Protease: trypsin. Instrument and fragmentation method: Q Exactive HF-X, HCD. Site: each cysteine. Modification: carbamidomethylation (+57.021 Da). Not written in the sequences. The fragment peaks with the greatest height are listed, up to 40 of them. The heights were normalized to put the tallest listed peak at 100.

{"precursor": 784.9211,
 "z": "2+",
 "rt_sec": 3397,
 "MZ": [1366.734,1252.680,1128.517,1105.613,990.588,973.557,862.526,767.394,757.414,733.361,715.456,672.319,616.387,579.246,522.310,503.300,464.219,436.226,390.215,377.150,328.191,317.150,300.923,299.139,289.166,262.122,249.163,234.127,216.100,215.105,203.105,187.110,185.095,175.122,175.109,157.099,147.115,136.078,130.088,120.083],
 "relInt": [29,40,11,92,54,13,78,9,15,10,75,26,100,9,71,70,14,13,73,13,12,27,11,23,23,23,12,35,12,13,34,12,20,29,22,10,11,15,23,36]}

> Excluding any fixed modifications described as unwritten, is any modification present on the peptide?
No, none.

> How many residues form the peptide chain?
Residues: 13.

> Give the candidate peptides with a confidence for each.
1. TTNFDQFVLLTNR	very strong, 99%

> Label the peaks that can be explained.
- 120.083: imm. F
- 175.109: a2
- 175.122: y1
- 185.095: b2-H2O
- 203.105: b2
- 216.100: int. TN
- 234.127: int. NF-CO
- 262.122: int. NF
- 289.166: y2
- 299.139: b3-H2O
- 317.150: b3
- 377.150: int. NFD
- 390.215: y3
- 436.226: a4
- 464.219: b4
- 503.300: y4
- 579.246: b5
- 616.387: y5
- 715.456: y6
- 862.526: y7
- 973.557: y8-NH3
- 990.588: y8
- 1105.613: y9
- 1252.680: y10
- 1366.734: y11

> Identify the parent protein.
ABC transporter permease (CKN69_01445, A0A7Z8G6W0, Carnobacterium divergens), residues 836 to 848.

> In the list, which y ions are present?
y1, y2, y3, y4, y5, y6, y7, y8, y9, y10 and y11.

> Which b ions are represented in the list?
b2, b3, b4 and b5.

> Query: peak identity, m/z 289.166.
Ion y2 is the peak at m/z 289.166: the last 2 residues (NR), charge 1+.